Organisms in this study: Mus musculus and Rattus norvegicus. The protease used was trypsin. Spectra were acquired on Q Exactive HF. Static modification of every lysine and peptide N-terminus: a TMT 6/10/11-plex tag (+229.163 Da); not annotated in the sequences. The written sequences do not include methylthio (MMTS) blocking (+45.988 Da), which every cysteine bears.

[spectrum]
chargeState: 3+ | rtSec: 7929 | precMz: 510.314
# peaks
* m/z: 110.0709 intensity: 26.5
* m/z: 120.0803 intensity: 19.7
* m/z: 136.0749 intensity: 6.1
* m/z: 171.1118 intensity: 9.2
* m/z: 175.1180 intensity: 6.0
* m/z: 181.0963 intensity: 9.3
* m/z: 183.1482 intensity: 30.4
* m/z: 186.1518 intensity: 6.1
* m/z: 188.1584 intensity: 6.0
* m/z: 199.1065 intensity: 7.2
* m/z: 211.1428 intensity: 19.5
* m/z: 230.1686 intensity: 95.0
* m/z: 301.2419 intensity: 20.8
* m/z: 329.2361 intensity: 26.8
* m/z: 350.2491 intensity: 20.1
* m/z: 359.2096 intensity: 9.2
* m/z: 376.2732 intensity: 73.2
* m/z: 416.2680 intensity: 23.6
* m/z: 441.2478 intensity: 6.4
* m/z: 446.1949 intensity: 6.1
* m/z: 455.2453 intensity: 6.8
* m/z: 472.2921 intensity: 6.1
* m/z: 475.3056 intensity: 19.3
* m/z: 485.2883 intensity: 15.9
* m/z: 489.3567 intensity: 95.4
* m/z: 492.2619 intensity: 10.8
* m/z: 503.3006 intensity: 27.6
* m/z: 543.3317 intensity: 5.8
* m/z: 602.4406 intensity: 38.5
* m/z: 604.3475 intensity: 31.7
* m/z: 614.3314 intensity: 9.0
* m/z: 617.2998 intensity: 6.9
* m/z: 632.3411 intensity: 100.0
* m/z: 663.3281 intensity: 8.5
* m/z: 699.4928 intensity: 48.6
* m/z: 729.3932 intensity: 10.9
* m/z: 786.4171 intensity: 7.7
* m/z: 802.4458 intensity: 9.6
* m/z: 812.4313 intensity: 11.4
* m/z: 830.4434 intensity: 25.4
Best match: VSSEPTPLLK
Confidence: 99%
Mods: only the fixed ones | Matched intensity: 84% | Bonds covered: 9 of 9 | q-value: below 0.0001 | Observed mass: 1527.920 Da | Order not fixed by the main ion series: none
Fragment matches: 171.11: internal-PT-CO, 181.10: internal-PT-H2O, 183.15: internal-PL-CO, 199.11: internal-PT, 211.14: internal-PL, 230.17: tag ion, 301.24: a1, 329.24: b1, 350.25: y4++, 376.27: y1, 416.27: b2, 475.31: a3, 485.29: b3-H2O, 489.36: y2, 503.30: b3, 602.44: y3, 604.35: a4, 614.33: b4-H2O, 632.34: b4, 699.49: y4, 729.39: b5, 802.45: a6, 812.43: b6-H2O, 830.44: b6